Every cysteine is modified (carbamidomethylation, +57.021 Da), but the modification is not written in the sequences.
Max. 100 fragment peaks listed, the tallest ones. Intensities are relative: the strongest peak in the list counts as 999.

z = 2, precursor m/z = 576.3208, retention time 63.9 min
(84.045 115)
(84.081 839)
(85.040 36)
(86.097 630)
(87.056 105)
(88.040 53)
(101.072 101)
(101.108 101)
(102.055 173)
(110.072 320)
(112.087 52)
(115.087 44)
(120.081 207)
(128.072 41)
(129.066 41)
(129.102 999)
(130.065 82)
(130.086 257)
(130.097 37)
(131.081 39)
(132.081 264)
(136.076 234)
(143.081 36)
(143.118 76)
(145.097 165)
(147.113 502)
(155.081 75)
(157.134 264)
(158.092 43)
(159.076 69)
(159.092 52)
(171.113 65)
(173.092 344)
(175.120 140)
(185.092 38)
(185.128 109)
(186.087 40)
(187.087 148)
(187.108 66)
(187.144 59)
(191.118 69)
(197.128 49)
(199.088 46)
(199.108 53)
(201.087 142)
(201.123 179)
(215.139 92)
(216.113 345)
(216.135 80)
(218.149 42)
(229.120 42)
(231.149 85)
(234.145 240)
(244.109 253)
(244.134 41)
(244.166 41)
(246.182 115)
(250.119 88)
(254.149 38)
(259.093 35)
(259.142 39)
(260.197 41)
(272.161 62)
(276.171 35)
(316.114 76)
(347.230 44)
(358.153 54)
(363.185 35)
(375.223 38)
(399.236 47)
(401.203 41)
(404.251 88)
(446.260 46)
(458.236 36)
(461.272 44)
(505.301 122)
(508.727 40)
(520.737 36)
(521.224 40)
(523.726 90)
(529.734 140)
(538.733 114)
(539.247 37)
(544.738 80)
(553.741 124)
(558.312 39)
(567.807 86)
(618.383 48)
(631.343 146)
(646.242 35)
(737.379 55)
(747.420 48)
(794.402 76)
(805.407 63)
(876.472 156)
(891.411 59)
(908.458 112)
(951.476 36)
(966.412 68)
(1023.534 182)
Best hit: KFEEITGLSK (prob. 0.99)
Elemental formula: C52H86N12O17
Monoisotopic mass: 1150.6234 Da
Precursor error: +3.2 ppm
Share of listed intensity explained: 44%
Cleavages seen: 9 of 9
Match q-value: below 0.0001
From protein: PX domain-containing protein (snx-6, D9PTP5)
Location: 422-431
Taxon: Caenorhabditis elegans
Observed mass: 1150.627 Da
Peaks accounted for: 84.05 -> E-H2O immonium, 84.08 -> K-NH3 immonium, 86.10 -> L/I immonium, 101.11 -> a1, 102.06 -> E immonium, 120.08 -> F immonium, 129.10 -> y1-H2O, 130.09 -> y1-NH3, 147.11 -> y1, 216.14 -> y2-H2O, 234.15 -> y2, 254.15 -> ITG-H2O internal, 259.14 -> b2-NH3, 272.16 -> ITG internal, 276.17 -> b2, 347.23 -> y3, 401.20 -> EITG internal, 404.25 -> y4, 505.30 -> y5, 567.81 -> p-NH3²⁺, 618.38 -> y6, 747.42 -> y7, 805.41 -> b7, 876.47 -> y8, 1023.53 -> y9

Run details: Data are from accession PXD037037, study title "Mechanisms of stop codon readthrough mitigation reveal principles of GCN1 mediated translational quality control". The study's record names Caenorhabditis elegans and Homo sapiens. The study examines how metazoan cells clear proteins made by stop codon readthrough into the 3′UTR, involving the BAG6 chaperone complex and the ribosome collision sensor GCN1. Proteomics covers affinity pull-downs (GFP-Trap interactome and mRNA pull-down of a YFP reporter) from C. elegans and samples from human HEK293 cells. The peptides result from digestion with trypsin. Instrument: Q Exactive HF; fragmentation: HCD.